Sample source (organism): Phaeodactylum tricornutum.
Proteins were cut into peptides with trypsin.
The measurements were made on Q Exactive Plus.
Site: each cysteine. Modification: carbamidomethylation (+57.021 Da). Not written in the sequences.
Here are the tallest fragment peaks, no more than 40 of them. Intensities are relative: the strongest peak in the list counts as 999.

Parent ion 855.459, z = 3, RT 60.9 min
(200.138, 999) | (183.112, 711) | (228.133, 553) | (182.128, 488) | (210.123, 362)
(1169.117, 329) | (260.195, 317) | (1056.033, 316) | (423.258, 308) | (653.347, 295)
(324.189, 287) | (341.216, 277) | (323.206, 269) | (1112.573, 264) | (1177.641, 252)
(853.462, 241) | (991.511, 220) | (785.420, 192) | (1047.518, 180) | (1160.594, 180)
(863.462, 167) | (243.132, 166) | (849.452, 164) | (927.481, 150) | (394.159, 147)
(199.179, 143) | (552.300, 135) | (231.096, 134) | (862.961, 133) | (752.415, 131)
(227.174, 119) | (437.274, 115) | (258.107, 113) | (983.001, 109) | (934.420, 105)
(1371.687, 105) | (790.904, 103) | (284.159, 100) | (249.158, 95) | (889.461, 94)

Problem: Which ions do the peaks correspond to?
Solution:
260.195 y2
423.258 y3
552.300 y4
653.347 y5
752.415 y6
853.462 y7
1177.641 y10
862.961 y14²⁺
927.481 y15²⁺
991.511 y16²⁺
1056.033 y17²⁺
1112.573 y18²⁺
1169.117 y19²⁺
228.133 b2
341.216 b3
983.001 y16-NH3²⁺
1047.518 y17-NH3²⁺
1160.594 y19-NH3²⁺
210.123 b2-H2O
323.206 b3-H2O
324.189 b3-NH3
437.274 b4-NH3
790.904 b13-H2O²⁺
200.138 a2
849.452 parent-H2O³⁺
199.179 internal LL-CO
227.174 internal LL
231.096 internal TE
243.132 internal LE
258.107 internal EQ
394.159 internal TEY
863.462 y14²⁺ 13C

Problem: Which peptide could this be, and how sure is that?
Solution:
- QVLLEQEYIRDPNITVTEYIK, 99%